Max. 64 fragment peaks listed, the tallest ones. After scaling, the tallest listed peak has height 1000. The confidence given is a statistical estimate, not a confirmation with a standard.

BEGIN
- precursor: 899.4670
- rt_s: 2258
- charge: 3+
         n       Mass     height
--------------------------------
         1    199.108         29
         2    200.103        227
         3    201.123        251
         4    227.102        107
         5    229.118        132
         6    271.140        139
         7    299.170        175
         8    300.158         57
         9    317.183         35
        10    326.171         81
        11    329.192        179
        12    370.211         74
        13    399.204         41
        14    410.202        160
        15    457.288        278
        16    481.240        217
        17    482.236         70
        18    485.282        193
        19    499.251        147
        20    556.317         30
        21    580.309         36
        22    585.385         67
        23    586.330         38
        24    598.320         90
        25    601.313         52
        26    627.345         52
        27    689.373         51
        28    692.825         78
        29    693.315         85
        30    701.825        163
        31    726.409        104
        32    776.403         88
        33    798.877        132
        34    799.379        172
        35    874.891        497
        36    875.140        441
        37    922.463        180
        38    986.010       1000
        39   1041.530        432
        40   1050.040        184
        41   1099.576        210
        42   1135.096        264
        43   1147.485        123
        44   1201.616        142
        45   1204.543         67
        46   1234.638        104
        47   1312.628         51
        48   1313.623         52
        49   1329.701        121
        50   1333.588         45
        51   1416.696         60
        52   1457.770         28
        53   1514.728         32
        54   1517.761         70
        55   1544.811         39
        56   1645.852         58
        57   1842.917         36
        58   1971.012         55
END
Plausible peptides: {"EVAQAVQPEVTSQGTNITEEKPGRK": "firm, 99%"}
Modified residues: none; Elemental formula: C113H190N34O42; Precursor mass error: +0.6 ppm; Matched intensity: 59%; Source protein: BCL-6 corepressor (Bcor, Q8CGN4); Protein positions: 1239-1263; Organism: Mus musculus; Precursor neutral mass: 2695.379 Da
Peak assignments: 199.108 = int. PE-CO, 200.103 = int. AQ, 201.123 = a2, 227.102 = int. PE, 229.118 = b2, 271.140 = int. AQA, 299.170 = int. VAQ, 300.158 = b3, 326.171 = int. PEV, 370.211 = int. VAQA, 410.202 = b4-H2O, 457.288 = y4, 481.240 = b5-H2O, 499.251 = b5, 580.309 = b6-H2O, 585.385 = y5, 586.330 = y10++, 598.320 = b6, 986.010 = y18++, 1041.530 = y19-NH3++, 1050.040 = y19++, 1099.576 = y20++, 1135.096 = y21++, 1234.638 = y23++, 1329.701 = y12, 1457.770 = y13, 1544.811 = y14, 1645.852 = y15, 1971.012 = y18

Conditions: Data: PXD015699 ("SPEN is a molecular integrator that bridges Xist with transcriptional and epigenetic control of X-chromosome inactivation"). Species of origin: Mus musculus. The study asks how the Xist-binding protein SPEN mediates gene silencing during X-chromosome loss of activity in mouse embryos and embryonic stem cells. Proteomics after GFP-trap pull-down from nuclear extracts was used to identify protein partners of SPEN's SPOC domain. The sample: material: nuclear extract; extract: GFP-trap immunoprecipitate. The digest was prepared with trypsin. Acquired on Q Exactive HF-X with HCD.